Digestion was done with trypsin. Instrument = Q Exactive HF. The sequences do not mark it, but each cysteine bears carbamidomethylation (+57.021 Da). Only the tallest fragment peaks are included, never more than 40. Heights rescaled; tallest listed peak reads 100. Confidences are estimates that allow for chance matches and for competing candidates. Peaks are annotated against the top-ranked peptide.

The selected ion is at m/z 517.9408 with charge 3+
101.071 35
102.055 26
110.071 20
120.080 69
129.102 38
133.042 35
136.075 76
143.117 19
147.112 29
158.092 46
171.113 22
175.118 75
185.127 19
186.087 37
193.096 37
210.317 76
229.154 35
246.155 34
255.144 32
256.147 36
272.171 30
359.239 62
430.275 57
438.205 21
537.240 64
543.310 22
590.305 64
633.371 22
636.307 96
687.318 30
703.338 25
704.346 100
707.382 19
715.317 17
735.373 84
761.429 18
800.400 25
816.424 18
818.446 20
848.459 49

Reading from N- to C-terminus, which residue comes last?
That is arginine (R).

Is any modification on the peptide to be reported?
Negative.

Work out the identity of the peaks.
ion	m/z
immonium H	110.07
immonium C(cam)	133.04
AV-CO internal	143.12
y1-NH3	158.09
AV internal	171.11
y1	175.12
AL internal	185.13
y2	246.16
y3	359.24
y4	430.28
b5	537.24
y5	590.31
b6	636.31
y6-NH3	687.32
y6	704.35
a7	707.38
b7	735.37
y7-NH3	800.40
b8	848.46

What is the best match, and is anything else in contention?
VNDHAVVINCALAR
ID confidence: very high, 99%

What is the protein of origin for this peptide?
Protein enabled homolog isoform X1 (LOC116299325, A0A6P8I757, Actinia tenebrosa), residues 53 to 66.